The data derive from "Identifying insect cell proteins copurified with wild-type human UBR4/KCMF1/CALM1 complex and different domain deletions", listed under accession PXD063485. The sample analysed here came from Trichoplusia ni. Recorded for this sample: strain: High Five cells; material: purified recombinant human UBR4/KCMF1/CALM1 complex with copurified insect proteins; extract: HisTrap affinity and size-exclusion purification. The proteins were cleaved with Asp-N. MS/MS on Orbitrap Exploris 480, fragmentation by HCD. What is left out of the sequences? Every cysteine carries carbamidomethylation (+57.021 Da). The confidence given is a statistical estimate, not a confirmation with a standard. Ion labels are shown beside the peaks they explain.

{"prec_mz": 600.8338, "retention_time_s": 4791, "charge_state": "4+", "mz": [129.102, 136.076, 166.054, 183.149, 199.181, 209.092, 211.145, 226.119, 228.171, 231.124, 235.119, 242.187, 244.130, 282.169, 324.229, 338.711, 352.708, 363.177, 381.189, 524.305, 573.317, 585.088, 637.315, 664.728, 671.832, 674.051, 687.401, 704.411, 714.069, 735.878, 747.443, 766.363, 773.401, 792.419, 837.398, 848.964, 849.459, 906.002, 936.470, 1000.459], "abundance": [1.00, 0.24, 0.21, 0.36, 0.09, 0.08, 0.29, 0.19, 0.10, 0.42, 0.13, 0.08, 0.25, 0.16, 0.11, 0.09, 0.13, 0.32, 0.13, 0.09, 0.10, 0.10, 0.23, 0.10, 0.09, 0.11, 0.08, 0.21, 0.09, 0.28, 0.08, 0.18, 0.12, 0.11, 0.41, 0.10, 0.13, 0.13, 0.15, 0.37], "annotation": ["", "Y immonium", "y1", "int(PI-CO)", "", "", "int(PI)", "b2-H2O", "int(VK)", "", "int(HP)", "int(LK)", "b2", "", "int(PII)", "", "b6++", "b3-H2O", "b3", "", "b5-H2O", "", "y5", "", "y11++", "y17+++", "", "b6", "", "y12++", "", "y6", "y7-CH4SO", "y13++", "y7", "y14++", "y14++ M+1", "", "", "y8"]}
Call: DKHPIIILKDVKYAELRAMM[Oxidation]
Confidence: 0.75
Also possible: DKHPIIILKDVKYAELRAM[Oxidation]M (confidence 0.20)
Protein: Longitudinals lacking protein-like isoform X1 (LOC113498135, A0A7E5VZW9); Protein positions: 66-85; Organism: Trichoplusia ni